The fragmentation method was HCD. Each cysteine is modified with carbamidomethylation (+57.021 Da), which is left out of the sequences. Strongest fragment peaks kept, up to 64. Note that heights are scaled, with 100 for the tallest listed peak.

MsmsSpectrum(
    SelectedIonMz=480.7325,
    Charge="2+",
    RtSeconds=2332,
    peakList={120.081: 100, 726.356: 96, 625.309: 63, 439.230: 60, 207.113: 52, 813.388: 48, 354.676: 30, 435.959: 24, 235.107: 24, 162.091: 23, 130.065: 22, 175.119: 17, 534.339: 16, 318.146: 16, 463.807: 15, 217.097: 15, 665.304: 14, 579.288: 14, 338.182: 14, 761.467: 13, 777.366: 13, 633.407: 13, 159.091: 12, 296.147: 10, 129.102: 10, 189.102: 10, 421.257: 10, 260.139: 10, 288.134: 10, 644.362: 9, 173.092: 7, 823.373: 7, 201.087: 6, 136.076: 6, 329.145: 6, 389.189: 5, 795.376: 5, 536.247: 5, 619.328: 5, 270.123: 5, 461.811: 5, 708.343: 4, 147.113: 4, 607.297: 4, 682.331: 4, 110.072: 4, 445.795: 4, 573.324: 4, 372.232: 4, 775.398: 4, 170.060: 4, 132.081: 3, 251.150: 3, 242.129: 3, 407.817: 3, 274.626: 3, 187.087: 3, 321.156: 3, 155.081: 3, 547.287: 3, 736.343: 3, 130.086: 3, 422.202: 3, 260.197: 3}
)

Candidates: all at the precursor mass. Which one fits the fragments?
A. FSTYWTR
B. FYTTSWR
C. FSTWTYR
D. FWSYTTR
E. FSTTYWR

The answer is C. b and y ions matched: 5 for A, 2 for B, 7 for C, 2 for D and 5 for E.

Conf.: very strong
Explained peaks: [(175.12, "y1"), (338.18, "y2"), (439.23, "y3"), (625.31, "y4"), (726.36, "y5"), (813.39, "y6"), (235.11, "b2"), (321.16, "y2-NH3"), (422.20, "y3-NH3"), (607.30, "y4-H2O"), (708.34, "y5-H2O"), (354.68, "y5-H2O++"), (795.38, "y6-H2O"), (217.10, "b2-H2O"), (318.15, "b3-H2O"), (207.11, "a2"), (260.14, "int TW-CO"), (270.12, "int TW-H2O"), (288.13, "int TW"), (120.08, "imm. F"), (136.08, "imm. Y"), (159.09, "imm. W")]